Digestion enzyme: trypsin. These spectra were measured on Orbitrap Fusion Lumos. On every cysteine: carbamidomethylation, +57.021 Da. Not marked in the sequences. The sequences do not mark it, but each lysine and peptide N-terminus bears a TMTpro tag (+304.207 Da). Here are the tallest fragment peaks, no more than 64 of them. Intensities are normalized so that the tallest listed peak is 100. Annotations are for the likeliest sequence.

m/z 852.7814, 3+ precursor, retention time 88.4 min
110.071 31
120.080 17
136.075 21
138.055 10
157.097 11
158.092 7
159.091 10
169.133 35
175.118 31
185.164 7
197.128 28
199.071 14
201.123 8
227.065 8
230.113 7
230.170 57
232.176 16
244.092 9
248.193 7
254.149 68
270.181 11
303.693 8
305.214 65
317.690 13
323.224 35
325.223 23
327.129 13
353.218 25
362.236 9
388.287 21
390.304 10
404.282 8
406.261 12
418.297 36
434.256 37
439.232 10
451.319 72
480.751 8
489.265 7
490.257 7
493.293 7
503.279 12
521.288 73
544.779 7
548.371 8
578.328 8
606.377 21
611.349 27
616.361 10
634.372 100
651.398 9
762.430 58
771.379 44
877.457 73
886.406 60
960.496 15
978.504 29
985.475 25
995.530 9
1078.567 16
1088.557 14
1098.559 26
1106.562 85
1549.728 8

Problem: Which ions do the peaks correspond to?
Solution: 451.319 (y1 +K) | 611.349 (y2 +C) | 771.379 (y3 +C) | 886.406 (y4 +D) | 985.475 (y5 +V) | 1098.559 (y6 +L) | 434.256 (b1 +E) | 521.288 (b2 +S) | 634.372 (b3 +L) | 762.430 (b4 +Q) | 877.457 (b5 +D) | 978.504 (b6 +T) | 1106.562 (b7 +Q) | 503.279 (b2-H2O) | 616.361 (b3-H2O) | 960.496 (b6-H2O) | 1088.557 (b7-H2O) | 406.261 (a1) | 493.293 (a2) | 606.377 (a3) | 1078.567 (a7) | 157.097 (internal VG) | 169.133 (internal PV-CO) | 197.128 (internal PV) | 201.123 (internal SL) | 230.113 (internal TQ) | 244.092 (internal QD) | 254.149 (internal PVG) | 270.181 (internal GVL) | 353.218 (internal PVGV) | 305.214 (tag ion)

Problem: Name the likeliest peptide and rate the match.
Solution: ESLQDTQPVGVLVDCCK
Match probability: 99%

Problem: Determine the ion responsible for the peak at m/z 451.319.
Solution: m/z 451.319 = y1; the last residue (K), charge 1+.

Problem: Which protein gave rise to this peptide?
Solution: RNA cytidine acetyltransferase (Nat10, Q8K224), residues 240 to 256.

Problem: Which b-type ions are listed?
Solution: b1, b2, b3, b4, b5, b6 and b7.

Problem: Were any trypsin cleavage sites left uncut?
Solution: Zero missed sites.